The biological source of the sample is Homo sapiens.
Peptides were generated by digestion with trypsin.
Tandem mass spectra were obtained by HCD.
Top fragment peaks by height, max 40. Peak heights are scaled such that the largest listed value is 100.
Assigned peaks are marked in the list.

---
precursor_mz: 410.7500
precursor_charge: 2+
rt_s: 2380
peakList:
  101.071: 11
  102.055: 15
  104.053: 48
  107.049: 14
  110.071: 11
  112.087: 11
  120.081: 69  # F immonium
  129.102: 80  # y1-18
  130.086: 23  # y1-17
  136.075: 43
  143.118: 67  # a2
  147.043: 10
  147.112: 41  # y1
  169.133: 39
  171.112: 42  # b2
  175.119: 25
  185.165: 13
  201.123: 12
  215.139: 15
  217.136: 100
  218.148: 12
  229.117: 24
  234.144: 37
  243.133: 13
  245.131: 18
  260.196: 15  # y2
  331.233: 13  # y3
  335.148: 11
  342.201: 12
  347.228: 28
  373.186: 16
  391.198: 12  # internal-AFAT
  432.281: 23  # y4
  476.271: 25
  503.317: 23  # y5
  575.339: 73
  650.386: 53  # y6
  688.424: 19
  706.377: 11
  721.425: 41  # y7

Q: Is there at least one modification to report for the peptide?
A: No reportable modification.

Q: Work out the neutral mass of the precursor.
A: 819.485 Da, i.e. (m/z − 1.00728) × 2.

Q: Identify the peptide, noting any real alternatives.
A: VAFATALK
Match probability: 99%

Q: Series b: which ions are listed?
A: b2.

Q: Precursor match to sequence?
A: Referenced to the computed m/z of 410.7500, the error is 0.0 ppm.